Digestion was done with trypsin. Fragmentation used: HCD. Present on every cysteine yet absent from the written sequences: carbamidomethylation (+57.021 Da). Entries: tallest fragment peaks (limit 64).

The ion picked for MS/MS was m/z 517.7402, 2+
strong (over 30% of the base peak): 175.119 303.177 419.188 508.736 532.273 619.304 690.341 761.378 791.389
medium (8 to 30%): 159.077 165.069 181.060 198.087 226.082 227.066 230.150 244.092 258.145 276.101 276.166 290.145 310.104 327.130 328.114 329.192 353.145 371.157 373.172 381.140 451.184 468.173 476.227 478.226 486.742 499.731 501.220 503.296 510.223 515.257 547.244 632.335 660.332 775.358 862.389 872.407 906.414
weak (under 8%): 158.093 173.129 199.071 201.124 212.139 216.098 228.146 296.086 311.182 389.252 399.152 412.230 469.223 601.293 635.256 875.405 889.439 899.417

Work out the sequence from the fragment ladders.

Precursor (2+) at m/z 517.7402: neutral mass 1033.466 Da.

y ions: C-terminus first, starting mass water plus a proton (19.018):
y1 175.119: +156.101 = R
y2 290.145: +115.026 = D
y3 419.188: +129.043 = E
y4 532.273: +113.085 = L/I
y5 619.304: +87.031 = S
y6 690.341: +71.037 = A
y7 791.389: +101.048 = T
y8 906.414: +115.025 = D
Difference between MH+ and the last y ion: 128.06 = Q

Matched to QDTASLEDR, 1033.468 Da calc. Telling L from I takes more than these masses.

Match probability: 99%
Fragment matches: 158.09: y1-NH3+, 159.08: int(AS), 173.13: int(SL-CO), 175.12: y1+, 201.12: int(SL), 216.10: a2+, 226.08: b2-H2O+, 227.07: b2-NH3+, 244.09: b2+, 290.15: y2+, 327.13: b3-H2O+, 328.11: b3-NH3+, 399.15: b4-NH3+, 419.19: y3+, 508.74: precursor-H2O++, 532.27: y4+, 601.29: y5-H2O+, 619.30: y5+, 690.34: y6+, 791.39: y7+, 906.41: y8+